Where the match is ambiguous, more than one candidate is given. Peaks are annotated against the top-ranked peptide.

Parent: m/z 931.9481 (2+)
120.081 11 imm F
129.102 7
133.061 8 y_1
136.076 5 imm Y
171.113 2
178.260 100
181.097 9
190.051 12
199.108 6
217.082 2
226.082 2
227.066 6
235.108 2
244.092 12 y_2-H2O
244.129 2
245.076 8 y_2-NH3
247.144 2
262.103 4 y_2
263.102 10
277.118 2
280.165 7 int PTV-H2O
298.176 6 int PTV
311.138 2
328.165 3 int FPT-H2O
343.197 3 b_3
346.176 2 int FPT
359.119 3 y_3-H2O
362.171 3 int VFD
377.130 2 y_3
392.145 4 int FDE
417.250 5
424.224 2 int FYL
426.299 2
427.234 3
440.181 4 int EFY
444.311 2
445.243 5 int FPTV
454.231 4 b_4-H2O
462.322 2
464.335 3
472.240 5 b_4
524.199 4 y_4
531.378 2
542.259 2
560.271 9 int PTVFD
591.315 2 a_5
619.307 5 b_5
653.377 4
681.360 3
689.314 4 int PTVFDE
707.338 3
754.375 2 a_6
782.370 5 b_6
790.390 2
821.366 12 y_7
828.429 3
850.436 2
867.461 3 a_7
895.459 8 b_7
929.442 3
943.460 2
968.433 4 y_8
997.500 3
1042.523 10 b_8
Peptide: VDKEFYLFPTVFDEN
Estimated confidence: 0.99
Monoisotopic mass: 1861.8774 Da
Matched intensity: 44%
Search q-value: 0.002
Neutral mass: 1861.882 Da
Residues whose order the peaks leave open: V1-K3, P9-V11

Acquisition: The sample comes from Homo sapiens. Tissue lysed in CHAPS buffer; HLA-I (W6/32) and HLA-II (Tü39/L243) immunoaffinity purification, TFA elution, ultrafiltration; some ZipTip C18 desalted, others direct injection; label-free DDA on Orbitrap Fusion Lumos. Sample conditions: material: brain tumor tissue; clinical group: medulloblastoma; extract: HLA class II immunoprecipitation (Tü39 and L243). Was there a digestion step? No, the peptides were measured without protease treatment. The measurements used Orbitrap Fusion Lumos as the mass spectrometer and HCD for fragmentation.